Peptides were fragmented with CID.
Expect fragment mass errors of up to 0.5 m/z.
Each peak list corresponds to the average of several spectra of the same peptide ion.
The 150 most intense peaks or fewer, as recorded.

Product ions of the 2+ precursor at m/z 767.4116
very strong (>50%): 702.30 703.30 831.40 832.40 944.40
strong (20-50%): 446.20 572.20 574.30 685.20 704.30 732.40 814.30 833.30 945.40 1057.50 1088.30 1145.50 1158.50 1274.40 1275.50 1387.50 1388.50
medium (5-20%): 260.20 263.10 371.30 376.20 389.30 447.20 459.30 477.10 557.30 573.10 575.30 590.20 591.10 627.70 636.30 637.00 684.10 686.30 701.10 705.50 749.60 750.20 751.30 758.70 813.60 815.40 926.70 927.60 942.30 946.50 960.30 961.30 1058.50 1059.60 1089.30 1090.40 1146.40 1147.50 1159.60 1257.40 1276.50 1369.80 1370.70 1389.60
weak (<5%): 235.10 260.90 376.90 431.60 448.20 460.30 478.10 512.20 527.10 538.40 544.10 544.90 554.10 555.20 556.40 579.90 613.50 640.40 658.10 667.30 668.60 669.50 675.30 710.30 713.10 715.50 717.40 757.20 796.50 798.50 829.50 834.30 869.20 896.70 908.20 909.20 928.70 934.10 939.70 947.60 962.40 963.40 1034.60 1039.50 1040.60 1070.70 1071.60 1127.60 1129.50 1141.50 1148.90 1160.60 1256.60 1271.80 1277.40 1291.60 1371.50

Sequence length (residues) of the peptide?
The peptide is 13 residues long.

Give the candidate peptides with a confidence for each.
DFLTLLEQQGELK - confident

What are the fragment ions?
260.20 = y2; 389.30 = y3; 446.20 = y4; 574.30 = y5; 702.30 = y6; 831.40 = y7; 944.40 = y8; 1057.50 = y9; 1158.50 = y10; 636.30 = y11++; 263.10 = b2; 376.20 = b3; 477.10 = b4; 590.20 = b5; 703.30 = b6; 960.30 = b8; 1145.50 = b10; 1274.40 = b11; 1387.50 = b12; 1039.50 = y9-H2O; 1141.50 = y10-NH3; 572.20 = b5-H2O; 942.30 = b8-H2O; 1256.60 = b11-H2O; 235.10 = a2; 675.30 = a6; 685.20 = b6-H2O or y6-NH3; 814.30 = b7-H2O or y7-NH3; 447.20 = y4 13C; 478.10 = b4 13C; 573.10 = b5-H2O 13C; 575.30 = y5 13C; 591.10 = b5 13C; 704.30 = b6 13C; 945.40 = y8 13C; 961.30 = b8 13C; 1040.60 = y9-H2O 13C; 1058.50 = y9 13C; 1146.40 = b10 13C; 1159.60 = y10 13C; 1275.50 = b11 13C; 1388.50 = b12 13C